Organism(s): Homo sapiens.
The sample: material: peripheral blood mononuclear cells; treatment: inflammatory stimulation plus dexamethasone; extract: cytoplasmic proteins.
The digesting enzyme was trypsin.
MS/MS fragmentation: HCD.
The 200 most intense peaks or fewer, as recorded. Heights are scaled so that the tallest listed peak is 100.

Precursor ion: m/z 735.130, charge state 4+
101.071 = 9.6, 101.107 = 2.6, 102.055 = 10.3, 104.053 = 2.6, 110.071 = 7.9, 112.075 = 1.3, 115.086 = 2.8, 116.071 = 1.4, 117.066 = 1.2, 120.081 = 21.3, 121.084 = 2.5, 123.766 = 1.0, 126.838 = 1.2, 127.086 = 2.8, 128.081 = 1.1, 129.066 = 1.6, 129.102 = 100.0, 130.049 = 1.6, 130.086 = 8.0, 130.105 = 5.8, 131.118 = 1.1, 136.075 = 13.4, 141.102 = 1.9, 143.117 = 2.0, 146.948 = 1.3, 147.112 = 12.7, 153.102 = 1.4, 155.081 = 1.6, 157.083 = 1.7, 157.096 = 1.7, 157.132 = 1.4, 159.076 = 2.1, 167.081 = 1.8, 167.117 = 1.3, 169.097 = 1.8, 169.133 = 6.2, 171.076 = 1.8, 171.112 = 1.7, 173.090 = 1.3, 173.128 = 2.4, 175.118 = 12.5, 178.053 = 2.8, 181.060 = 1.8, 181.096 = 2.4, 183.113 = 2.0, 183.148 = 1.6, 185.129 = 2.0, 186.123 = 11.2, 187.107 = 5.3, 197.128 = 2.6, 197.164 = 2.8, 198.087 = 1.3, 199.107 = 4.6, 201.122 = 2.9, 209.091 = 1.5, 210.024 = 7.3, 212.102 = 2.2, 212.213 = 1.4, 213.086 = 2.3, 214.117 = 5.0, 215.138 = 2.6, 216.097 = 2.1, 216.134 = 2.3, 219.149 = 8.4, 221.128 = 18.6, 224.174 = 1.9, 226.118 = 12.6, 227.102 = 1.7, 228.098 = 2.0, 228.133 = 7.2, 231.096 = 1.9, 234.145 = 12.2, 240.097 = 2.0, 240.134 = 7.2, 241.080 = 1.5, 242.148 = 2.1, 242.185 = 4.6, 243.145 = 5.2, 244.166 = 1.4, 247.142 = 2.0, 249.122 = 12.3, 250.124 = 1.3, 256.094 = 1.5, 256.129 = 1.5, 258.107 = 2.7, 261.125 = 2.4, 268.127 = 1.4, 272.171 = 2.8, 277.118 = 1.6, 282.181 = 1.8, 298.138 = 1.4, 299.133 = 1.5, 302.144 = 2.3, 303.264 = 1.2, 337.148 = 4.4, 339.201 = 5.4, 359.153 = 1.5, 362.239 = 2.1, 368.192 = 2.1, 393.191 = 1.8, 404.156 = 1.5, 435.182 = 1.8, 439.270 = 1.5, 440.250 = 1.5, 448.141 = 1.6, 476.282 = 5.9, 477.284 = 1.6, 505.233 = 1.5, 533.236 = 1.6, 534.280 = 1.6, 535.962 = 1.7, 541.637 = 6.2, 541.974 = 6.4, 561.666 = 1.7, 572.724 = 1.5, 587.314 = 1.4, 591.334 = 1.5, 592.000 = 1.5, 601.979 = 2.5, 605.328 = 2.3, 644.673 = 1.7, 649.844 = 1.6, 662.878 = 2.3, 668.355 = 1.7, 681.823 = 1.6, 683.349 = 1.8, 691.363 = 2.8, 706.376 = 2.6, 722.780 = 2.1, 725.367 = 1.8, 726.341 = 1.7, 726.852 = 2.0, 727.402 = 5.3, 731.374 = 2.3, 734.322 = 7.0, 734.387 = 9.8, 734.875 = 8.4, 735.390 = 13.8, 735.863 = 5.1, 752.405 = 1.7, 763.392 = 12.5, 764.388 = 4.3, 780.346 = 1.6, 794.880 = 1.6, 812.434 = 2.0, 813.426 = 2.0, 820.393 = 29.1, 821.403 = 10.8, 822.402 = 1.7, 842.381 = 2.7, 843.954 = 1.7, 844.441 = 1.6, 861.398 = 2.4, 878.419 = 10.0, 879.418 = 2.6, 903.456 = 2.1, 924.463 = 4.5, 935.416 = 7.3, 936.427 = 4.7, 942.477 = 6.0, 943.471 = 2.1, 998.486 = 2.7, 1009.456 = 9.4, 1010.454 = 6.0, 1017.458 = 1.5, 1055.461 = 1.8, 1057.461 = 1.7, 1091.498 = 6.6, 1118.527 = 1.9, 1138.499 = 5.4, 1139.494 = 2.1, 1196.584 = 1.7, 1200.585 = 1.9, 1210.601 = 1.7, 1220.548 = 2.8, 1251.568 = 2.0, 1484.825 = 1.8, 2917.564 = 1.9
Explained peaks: 129.102: y1-H2O; 820.393: y14^2; 147.112: y1; 763.392: y7; 234.145: y2; 102.055: imm. E; 878.419: y8; 101.071: imm. Q; 1009.456: y9; 219.149: b4-H2O^2; 130.086: y1-NH3; 942.477: b8; 1010.454: y9 13C; 476.282: y4; 130.105: y1-H2O 13C; 1138.499: y10; 339.201: b3-NH3; 242.185: b2; 924.463: b8-H2O; 706.376: y6; 104.053: imm. M; 101.107: a1; 879.418: y8 13C; 861.398: y8-NH3; 216.134: y2-H2O; 605.328: y5; 362.239: y3; 1139.494: y10 13C; 1251.568: y11; 224.174: b2-H2O; 1118.527: y19-NH3^2; 843.954: b14^2; 668.355: b6-NH3; 649.844: b11^2; 477.284: y4 13C; 359.153: int. TEQ; 505.233: y9^2; 587.314: y5-H2O
Possible peptides:
1. KLNVTEQEKIDKLM(ox)IEMDGTENKSK, probability 0.99
Mods: oxidation on M14
Elemental formula: C123H213N33O45S2
Theoretical neutral mass: 2936.4835 Da
Explained intensity: 40%
Protein's organism: Homo sapiens
Measured neutral mass: 2936.491 Da